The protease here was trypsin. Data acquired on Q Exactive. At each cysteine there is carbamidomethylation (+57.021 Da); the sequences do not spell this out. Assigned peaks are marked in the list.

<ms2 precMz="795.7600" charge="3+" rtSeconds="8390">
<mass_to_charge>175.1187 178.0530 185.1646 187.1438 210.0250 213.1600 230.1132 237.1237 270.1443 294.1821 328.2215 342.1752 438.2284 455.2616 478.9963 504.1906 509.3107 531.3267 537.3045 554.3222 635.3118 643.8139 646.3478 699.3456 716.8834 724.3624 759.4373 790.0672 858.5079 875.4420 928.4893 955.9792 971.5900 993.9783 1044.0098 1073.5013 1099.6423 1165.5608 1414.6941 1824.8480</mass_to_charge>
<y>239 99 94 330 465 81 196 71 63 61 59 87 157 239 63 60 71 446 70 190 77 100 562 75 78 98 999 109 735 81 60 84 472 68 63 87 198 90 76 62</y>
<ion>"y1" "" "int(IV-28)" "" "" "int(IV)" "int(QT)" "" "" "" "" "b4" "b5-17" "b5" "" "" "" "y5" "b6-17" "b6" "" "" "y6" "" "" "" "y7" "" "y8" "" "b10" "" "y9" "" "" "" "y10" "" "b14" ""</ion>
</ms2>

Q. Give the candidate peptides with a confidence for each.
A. AVGNIVTGTDEQTQLVLDSGVLR
Probability: 0.99
Other contenders: none

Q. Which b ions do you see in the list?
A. b4, b5, b6, b10 and b14.

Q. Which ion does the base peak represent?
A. Assignment for m/z 759.4373: y7, i.e. the last 7 residues (LDSGVLR), charge 1+.

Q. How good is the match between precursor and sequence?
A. Against the calculated m/z of 795.7588, the error is +1.4 ppm.

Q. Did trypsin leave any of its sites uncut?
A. Zero missed sites.